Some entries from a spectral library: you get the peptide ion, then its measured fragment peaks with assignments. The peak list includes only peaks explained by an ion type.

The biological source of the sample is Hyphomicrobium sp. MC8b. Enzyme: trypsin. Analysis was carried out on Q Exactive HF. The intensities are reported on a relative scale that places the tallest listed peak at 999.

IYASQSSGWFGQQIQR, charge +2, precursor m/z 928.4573
136.075: 819 imm Y
159.077: 127 internal AS
159.091: 105 imm W
175.118: 362 y1
207.112: 109 internal YA-CO
216.098: 294 internal SQ
235.107: 155 internal YA
249.159: 999 a2
277.154: 738 b2
303.177: 309 y2
333.156: 88 internal FGQ
348.191: 121 b3
416.260: 106 y3
544.319: 157 y4
729.403: 820 y6
876.473: 847 y7
1062.546: 291 y8
1119.568: 749 y9
1206.601: 699 y10
1293.634: 935 y11
1508.709: 306 y13
1579.747: 304 y14
1580.745: 384 y14 13C
P(correct): 0.99

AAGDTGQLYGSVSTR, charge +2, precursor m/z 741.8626
115.087: 269 a2
136.076: 120 imm Y
143.082: 148 b2
175.119: 151 y1
186.087: 84 internal GQ
217.082: 135 internal DT
287.136: 129 internal TGQ
363.195: 108 y3
606.318: 740 y6
769.381: 999 y7
882.471: 647 y8
1010.539: 325 y9
1050.508: 103 y10-NH3
1067.550: 390 y10
1168.592: 276 y11
P(correct): 0.99

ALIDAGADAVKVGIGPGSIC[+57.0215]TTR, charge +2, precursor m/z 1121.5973
157.133: 57 a2
175.119: 97 y1
185.129: 133 b2
258.108: 44 internal ADA
315.128: 92 internal DAGA
357.176: 33 internal IDAG
413.239: 48 b4
484.279: 33 b5
537.244: 38 y4
541.296: 35 b6
673.361: 33 y13(2+)
727.370: 100 b8
780.389: 47 b9-H2O
798.400: 124 b9
891.436: 186 y8
897.464: 112 b10
915.481: 130 y19(2+)
948.457: 686 y9
972.988: 48 y20(2+)
1029.517: 78 y21(2+)
1061.539: 179 y10
1106.623: 44 b12-H2O
1112.605: 38 parent-H2O(2+)
1113.078: 92 parent-NH3(2+)
1118.561: 999 y11
1124.627: 148 b12
1181.639: 37 b13
1217.631: 620 y12
1328.690: 40 y13-NH3
1345.719: 638 y13
1444.788: 180 y14
1515.855: 176 y15
1630.859: 159 y16
1758.910: 179 y18
1829.937: 38 y19
1944.968: 41 y20
P(correct): 0.99

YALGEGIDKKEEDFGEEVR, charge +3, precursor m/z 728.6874
157.134: 129 internal AL-CO
159.076: 30 internal GE-CO
171.113: 122 internal LG
175.119: 229 y1
185.128: 34 internal AL
187.071: 149 internal GE
207.113: 999 a2
235.107: 719 b2
242.149: 26 internal ALG
244.094: 152 internal GEG
244.128: 189 internal DK
257.196: 68 internal KK
274.187: 402 y2
286.138: 26 internal GID
300.154: 29 internal LGE
357.176: 121 internal LGEG
372.225: 29 internal DKK
403.232: 128 y3
532.270: 23 y4
589.292: 256 y5
619.287: 61 y10(2+)
683.334: 209 y11(2+)
736.362: 718 y6
740.854: 104 y12(2+)
797.393: 24 y13(2+)
817.396: 24 y14-NH3(2+)
825.902: 139 y14(2+)
826.407: 202 y14(2+) 13C
851.385: 260 y7
881.413: 59 y15-H2O(2+)
890.411: 28 y15(2+)
910.431: 66 y16-NH3(2+)
918.937: 303 y16(2+)
962.418: 54 y8-H2O
966.972: 30 y17-NH3(2+)
975.472: 149 y17(2+)
980.430: 381 y8
1010.982: 67 y18(2+)
1091.455: 99 y9-H2O
1109.475: 709 y9
1237.570: 469 y10
1365.662: 147 y11
1480.674: 178 y12
P(correct): 0.99